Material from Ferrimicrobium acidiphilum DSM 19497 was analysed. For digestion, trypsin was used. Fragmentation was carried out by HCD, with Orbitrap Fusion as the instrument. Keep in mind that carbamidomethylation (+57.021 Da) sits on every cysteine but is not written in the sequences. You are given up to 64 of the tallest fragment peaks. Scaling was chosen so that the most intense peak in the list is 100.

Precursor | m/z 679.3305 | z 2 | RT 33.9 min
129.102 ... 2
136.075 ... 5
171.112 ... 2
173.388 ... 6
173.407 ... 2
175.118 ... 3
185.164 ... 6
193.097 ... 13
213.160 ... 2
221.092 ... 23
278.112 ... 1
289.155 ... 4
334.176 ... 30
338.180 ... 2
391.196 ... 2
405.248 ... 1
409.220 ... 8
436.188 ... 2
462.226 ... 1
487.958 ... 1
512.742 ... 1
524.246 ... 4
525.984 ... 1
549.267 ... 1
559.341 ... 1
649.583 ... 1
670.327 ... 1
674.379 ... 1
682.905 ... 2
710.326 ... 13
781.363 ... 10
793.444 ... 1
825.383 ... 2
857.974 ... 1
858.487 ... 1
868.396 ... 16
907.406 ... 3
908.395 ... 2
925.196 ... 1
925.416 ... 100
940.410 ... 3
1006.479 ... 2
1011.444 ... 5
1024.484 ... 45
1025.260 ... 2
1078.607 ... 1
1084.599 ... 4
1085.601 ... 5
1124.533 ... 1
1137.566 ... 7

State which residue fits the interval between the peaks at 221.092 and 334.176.
Here the gap is 113.084, a match for leucine or isoleucine (L/I) with its residue mass of 113.084.

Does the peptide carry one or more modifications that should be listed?
Nope.

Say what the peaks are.
175.118 is y1; 338.180 is y2; 409.220 is y3; 524.246 is y4; 710.326 is y5; 781.363 is y6; 868.396 is y7; 925.416 is y8; 1024.484 is y9; 512.742 is y9^2+; 1137.566 is y10; 221.092 is b2; 334.176 is b3; 907.406 is y8-H2O; 908.395 is y8-NH3; 1006.479 is y9-H2O; 193.097 is a2; 670.327 is precursor-H2O^2+; 185.164 is internal LV-CO; 213.160 is internal LV; 136.075 is immonium Y

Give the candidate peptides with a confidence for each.
GYLVGSAWDAYR
How sure: 99%

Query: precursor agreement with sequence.
Theoretical m/z 679.3304; mass error +0.1 ppm.